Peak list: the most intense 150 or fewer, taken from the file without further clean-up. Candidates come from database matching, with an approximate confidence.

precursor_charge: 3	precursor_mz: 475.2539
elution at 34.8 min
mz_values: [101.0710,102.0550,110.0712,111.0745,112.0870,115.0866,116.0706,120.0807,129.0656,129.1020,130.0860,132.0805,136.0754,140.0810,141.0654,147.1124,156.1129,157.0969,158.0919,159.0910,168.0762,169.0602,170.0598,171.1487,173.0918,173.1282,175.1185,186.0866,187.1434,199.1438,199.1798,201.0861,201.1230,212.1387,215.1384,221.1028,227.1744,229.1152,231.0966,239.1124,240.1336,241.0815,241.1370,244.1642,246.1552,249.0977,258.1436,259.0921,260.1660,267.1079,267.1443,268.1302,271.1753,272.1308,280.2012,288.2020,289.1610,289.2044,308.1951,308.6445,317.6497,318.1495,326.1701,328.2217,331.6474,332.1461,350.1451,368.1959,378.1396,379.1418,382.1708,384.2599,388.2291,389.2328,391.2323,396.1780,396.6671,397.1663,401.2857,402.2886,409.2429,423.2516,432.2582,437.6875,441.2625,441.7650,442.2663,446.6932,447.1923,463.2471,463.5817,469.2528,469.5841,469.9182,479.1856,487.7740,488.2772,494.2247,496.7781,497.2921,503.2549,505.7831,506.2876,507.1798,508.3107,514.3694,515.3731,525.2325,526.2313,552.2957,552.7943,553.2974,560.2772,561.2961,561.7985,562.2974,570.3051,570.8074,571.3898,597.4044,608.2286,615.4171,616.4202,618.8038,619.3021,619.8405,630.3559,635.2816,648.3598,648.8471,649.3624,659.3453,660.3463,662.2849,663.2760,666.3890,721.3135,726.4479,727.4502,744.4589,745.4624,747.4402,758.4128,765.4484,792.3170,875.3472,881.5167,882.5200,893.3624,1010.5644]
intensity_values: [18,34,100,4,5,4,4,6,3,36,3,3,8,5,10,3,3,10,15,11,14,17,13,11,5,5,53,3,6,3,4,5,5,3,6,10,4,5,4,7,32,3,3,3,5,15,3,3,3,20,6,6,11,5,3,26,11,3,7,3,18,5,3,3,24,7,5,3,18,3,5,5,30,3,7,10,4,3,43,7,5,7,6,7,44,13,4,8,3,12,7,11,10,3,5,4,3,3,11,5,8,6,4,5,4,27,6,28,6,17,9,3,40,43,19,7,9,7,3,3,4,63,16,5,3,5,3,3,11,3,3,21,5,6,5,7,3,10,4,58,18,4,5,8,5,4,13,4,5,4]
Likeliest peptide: QGVEEHETLLLR
Confidence: secure
Formula: C61H102N18O21
Calculated mass: 1422.7467 Da
Matched intensity: 64%
Measured neutral mass: 1422.740 Da
Residues whose order the peaks leave open: Q1-G2
Interpreted peaks: 110.0712 H immonium | 615.4171 y5 | 744.4589 y6 | 175.1185 y1 | 441.2625 y7^2 | 561.2961 y9-H2O^2 | 401.2857 y3 | 129.1020 int. GV-CO | 102.0550 E immonium | 525.2325 b5-H2O | 514.3694 y4 | 288.2020 y2 | 331.6474 b6-H2O^2 | 267.1079 int. EH | 561.7985 y9-H2O^2 isotope | 745.4624 y6 isotope | 101.0710 a1 | 169.0602 b2-NH3 | 616.4202 y5 isotope | 249.0977 int. EH-H2O | 158.0919 a2 | 168.0762 b2-H2O | 441.7650 y7^2 isotope | 881.5167 y7 | 496.7781 y8-H2O^2 | 271.1753 y2-NH3 | 469.2528 precursor-H2O^3 | 726.4479 y6-H2O | 157.0969 int. GV | 469.5841 precursor-H2O^3 isotope | 570.3051 y9^2 | 446.6932 b8-H2O^2 | 239.1124 int. EH-CO | 332.1461 b6-H2O^2 isotope | 562.2974 y9-H2O^2 2nd isotope | 402.2886 y3 isotope | 570.8074 y9^2 isotope | 268.1302 b3-NH3 | 515.3731 y4 isotope | 432.2582 y7-H2O^2 | 267.1443 b3-H2O | 215.1384 int. TL | 187.1434 int. TL-CO | 505.7831 y8^2 | 526.2313 b5-H2O isotope | 662.2849 b6-H2O | 384.2599 y3-NH3 | 893.3624 b8-NH3 | 663.2760 b6-NH3 | 112.0870 R-NH3 immonium | 792.3170 b7-NH3 | 619.8405 y10^2 | 882.5200 y7 isotope | 199.1798 int. LL-CO | 111.0745 H immonium isotope | 727.4502 y6-H2O isotope | 231.0966 int. ET | 442.2663 y7^2 2nd isotope | 227.1744 int. LL | 1010.5644 y8 | 506.2876 y8^2 isotope | 469.9182 precursor-H2O^3 2nd isotope | 328.2217 int. TLL | 241.0815 int. EE-H2O | 259.0921 int. EE | 597.4044 y5-H2O | 289.2044 y2 isotope | 447.1923 b8-H2O^2 isotope | 186.0866 b2

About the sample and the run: Sample species: Homo sapiens. Sample details: clinical group: rheumatoid arthritis; material: CD14+ monocytes; treatment: tocilizumab; time: 4 months; method: LC-MS/MS Q Exactive. Fragmentation mode: HCD.